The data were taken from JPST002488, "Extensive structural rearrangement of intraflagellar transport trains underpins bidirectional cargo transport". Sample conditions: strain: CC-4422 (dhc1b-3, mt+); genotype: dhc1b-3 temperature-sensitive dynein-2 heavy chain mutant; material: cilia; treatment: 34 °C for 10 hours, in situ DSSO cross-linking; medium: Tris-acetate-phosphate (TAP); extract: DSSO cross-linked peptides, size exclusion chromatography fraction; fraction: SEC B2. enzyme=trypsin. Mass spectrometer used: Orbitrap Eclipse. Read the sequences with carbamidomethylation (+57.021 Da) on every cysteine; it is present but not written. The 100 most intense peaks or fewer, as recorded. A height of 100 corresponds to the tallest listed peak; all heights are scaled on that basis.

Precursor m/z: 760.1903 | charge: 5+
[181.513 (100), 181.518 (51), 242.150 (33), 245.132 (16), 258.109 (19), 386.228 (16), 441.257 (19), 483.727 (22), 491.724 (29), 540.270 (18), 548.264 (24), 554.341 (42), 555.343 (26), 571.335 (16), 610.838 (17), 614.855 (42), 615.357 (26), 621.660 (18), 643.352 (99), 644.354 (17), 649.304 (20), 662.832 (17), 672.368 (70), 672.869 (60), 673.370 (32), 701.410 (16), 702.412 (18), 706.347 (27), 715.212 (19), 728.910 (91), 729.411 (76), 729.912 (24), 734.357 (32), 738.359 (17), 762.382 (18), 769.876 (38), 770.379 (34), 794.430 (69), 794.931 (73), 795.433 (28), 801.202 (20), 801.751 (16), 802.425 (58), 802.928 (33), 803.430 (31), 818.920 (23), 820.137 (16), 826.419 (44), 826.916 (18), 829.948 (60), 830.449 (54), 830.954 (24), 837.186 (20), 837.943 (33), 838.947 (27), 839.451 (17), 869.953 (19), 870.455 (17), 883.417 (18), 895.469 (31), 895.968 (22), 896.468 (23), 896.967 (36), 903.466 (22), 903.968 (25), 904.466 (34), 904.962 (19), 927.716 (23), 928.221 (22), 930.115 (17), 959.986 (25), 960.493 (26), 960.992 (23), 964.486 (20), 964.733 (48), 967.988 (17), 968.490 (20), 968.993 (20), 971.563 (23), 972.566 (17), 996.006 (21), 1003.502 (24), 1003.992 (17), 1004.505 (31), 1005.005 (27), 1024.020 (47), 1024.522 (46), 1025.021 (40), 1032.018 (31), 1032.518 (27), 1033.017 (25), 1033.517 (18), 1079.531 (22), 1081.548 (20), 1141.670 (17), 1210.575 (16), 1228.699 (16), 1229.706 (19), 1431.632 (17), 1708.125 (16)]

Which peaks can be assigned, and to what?
643.352 y7, 386.228 y8^2 +K, 971.563 y10 +SI, 1141.670 y12 +GI, 571.335 y12^2, 1228.699 y13 +S, 614.855 y13^2, 672.368 y14^2 +D, 728.910 y15^2 +I, 794.430 y16^2 +M, 829.948 y17^2 +A, 895.469 y18^2 +M, 959.986 y19^2 +E, 1024.020 y21^2 +GA, 483.727 b9^2, 1079.531 b10 +L, 540.270 b10^2, 734.357 b14^2, 769.876 b15^2 +A, 826.419 b16^2 +L, 904.466 b18^2 +VG, 1004.505 b20^2 +AE, 242.150 int. LAG, 258.109 int. GAE, 615.357 y13^2 isotope, 644.354 y7 isotope, 672.869 y14^2 isotope, 673.370 y14^2 2nd isotope, 729.411 y15^2 isotope, 729.912 y15^2 2nd isotope, 770.379 b15^2 isotope, 794.931 y16^2 isotope, 795.433 y16^2 2nd isotope, 826.916 b16^2 isotope, 830.449 y17^2 isotope, 830.954 y17^2 2nd isotope, 895.968 y18^2 isotope, 896.468 y18^2 2nd isotope, 896.967 y18^2 3rd isotope, 904.962 b18^2 isotope, 960.493 y19^2 isotope, 960.992 y19^2 2nd isotope, 972.566 y10 isotope, 1005.005 b20^2 isotope, 1024.522 y21^2 isotope, 1025.021 y21^2 2nd isotope, 1229.706 y13 isotope

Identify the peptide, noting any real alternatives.
IGHLGNMNELM[Oxidation]LAGALVGAEMAMIDSGISIKPGSGVAR - 95%

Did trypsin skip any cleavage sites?
No, none.